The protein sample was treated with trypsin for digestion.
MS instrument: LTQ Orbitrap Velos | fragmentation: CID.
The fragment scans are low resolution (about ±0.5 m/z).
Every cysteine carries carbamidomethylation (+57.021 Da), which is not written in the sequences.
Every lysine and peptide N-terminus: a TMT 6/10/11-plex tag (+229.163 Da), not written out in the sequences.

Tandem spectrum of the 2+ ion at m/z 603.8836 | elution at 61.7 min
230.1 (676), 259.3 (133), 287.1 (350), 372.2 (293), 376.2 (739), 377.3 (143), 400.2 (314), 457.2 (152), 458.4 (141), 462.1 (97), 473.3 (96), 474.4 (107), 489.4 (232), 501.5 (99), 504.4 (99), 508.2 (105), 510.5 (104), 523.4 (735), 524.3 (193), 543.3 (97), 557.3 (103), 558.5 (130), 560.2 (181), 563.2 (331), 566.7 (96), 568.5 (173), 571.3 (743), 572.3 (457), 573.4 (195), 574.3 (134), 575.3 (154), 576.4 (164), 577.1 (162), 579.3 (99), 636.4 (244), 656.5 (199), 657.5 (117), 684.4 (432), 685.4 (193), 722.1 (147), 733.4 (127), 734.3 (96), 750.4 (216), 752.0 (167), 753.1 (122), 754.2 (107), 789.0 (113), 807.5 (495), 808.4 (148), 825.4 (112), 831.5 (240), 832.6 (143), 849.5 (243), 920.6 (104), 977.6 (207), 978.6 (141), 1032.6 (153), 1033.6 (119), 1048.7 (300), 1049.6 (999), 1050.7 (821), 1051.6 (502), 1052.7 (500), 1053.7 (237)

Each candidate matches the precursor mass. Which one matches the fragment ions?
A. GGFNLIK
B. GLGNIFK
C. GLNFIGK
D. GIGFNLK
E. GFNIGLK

It is B, GLGNIFK. b and y ions matched to peaks: 5 for A, 12 for B, 6 for C, 9 for D and 5 for E.

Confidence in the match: secure, 99%
What each peak is:
259.3 → a1
287.1 → b1
372.2 → a2
376.2 → y1
377.3 → y1 13C
400.2 → b2
457.2 → b3
523.4 → y2
524.3 → y2 13C
571.3 → b4
636.4 → y3
684.4 → b5
685.4 → b5 13C
733.4 → y4-NH3
750.4 → y4
807.5 → y5
808.4 → y5 13C
831.5 → b6
832.6 → b6 13C
920.6 → y6